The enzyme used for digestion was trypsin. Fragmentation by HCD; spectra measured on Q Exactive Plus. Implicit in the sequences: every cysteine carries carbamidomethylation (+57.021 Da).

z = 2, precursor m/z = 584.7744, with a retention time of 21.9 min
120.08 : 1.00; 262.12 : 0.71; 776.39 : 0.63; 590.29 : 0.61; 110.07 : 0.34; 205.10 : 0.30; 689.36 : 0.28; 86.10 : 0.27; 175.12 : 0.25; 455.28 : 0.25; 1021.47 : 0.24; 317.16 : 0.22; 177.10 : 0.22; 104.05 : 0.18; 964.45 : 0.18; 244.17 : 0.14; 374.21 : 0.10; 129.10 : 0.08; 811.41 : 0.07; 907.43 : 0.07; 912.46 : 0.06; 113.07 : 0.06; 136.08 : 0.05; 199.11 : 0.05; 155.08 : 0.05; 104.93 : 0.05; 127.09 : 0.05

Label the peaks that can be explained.
175.12 (y1), 374.21 (y3), 590.29 (y5), 689.36 (y6), 776.39 (y7), 907.43 (y8), 964.45 (y9), 1021.47 (y10), 205.10 (b2), 262.12 (b3), 177.10 (a2), 104.05 (immonium M), 120.08 (immonium F)

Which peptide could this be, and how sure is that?
FGGMSVSEAQR
Chance of being right: 0.99

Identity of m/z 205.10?
The m/z 205.10 peak is b2, meaning the first 2 residues (FG), charge 1+.

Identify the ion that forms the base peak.
m/z: 120.08 | Ion: immonium F | Description: the immonium ion of phenylalanine